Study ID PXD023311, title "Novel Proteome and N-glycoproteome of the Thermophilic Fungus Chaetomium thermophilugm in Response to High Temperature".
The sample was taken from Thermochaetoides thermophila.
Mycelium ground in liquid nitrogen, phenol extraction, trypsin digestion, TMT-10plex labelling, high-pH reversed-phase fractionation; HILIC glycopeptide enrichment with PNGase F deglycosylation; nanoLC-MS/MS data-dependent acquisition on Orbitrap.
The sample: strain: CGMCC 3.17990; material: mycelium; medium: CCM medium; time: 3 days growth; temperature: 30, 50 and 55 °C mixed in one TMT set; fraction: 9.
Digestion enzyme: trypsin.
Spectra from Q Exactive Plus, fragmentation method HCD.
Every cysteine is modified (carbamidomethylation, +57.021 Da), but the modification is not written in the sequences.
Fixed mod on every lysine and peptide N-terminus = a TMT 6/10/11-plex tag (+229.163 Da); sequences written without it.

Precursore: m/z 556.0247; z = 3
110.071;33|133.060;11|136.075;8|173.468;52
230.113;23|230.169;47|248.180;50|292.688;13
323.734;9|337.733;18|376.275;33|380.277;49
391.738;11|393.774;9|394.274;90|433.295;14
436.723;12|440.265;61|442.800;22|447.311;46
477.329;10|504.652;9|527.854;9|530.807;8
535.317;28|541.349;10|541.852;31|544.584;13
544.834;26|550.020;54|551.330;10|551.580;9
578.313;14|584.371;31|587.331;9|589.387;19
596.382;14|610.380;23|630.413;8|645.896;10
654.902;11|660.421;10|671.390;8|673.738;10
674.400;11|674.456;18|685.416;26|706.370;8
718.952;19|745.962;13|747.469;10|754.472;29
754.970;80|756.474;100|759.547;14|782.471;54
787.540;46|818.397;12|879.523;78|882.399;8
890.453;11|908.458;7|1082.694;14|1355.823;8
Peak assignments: 110.071 is imm H, 230.169 is cleaved tag, 292.688 is y3++, 337.733 is b2++, 376.275 is y1+, 391.738 is y5++, 394.274 is b3++, 440.265 is y6++, 442.800 is b4++, 447.311 is y2+, 541.852 is b6++, 550.020 is prec-H2O+++, 584.371 is y3+, 610.380 is b7++, 645.896 is b8++, 674.456 is b2+, 685.416 is y4+, 759.547 is a3+, 782.471 is y5+, 787.540 is b3+, 879.523 is y6+, 1082.694 is b6+
Candidate sequences:
  SKLPPTHAK - 0.99
Mods: only the fixed ones
Elemental formula: C68[13C]12H135N16[15N]3O18
Calculated mass: 1665.0546 Da
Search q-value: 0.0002
Protein: Elongation factor 1-alpha (CTHT_0042620, G0SAK6)
Position in protein: 658-666
Stretches of unproven order: S1-K2